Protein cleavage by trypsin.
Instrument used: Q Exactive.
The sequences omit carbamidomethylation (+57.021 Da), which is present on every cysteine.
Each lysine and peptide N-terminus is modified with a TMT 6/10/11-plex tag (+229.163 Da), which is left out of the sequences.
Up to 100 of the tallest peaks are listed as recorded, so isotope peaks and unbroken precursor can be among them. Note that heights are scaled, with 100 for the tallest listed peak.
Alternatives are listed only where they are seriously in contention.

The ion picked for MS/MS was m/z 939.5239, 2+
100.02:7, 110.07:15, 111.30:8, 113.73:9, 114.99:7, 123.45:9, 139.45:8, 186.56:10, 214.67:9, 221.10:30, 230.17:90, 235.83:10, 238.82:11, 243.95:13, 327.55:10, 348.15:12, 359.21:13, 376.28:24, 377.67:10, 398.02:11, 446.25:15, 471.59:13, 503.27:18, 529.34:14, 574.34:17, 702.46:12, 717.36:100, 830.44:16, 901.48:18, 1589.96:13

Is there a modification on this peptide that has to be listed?
Yes, the following: oxidation on M11.

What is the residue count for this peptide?
14 residues long.

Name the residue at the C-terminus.
Lysine, written K.

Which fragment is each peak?
y1 +K 376.28
b1 +E 359.21
b2 +S 446.25
b3 +G 503.27
b5 +VD 717.36
b6 +I 830.44
b7 +A 901.48
intact tag 230.17

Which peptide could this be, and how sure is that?
ESGVDIAAGNM[+15.9949]LVK
Probability: 99%

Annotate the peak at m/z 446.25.
Ion: b2. m/z: 446.25. Corresponds to the first 2 residues (ES), charge 1+.

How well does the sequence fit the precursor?
The error is -0.1 ppm relative to the theoretical m/z of 939.5240.

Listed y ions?
y1.

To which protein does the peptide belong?
Trifunctional purine biosynthetic protein adenosine-3 (GART, P22102), residues 439 to 452.